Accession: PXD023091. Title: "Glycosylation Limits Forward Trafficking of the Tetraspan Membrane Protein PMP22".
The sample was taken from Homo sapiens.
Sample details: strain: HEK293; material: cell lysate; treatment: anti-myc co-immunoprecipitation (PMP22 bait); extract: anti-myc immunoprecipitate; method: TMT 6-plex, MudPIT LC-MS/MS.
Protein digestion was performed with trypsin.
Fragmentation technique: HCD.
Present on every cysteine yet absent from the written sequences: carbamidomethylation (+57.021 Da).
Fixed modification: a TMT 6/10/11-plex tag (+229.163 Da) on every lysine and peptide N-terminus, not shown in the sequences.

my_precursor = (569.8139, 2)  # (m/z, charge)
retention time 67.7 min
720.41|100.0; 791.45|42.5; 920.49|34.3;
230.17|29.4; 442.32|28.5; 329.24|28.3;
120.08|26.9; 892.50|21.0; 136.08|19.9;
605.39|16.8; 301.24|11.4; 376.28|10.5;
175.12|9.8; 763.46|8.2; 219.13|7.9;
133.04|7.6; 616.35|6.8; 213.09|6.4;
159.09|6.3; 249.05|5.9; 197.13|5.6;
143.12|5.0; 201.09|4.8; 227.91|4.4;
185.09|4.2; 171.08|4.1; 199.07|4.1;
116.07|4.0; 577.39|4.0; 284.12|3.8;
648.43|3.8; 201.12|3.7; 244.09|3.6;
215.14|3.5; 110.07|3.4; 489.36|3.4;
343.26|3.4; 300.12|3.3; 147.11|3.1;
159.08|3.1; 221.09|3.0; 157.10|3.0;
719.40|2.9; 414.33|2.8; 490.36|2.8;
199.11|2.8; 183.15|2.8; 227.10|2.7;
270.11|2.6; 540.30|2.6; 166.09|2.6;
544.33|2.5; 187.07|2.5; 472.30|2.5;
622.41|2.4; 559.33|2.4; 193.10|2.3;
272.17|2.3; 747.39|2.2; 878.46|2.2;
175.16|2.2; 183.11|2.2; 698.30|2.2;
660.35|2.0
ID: VLYDAEIS (0.50) / VLYDAELS (0.50)
The I/L forms fit the peaks equally well.
Annotated peaks under the best match:
mz,ion
136.08,immonium Y
159.08,int(DA-CO)
187.07,int(DA)
201.09,int(AE)
201.12,y2-H2O
219.13,y2
230.17,whole tag
301.24,a1
329.24,b1
414.33,a2
442.32,b2
577.39,a3
605.39,b3
720.41,b4
763.46,a5
791.45,b5
892.50,a6
920.49,b6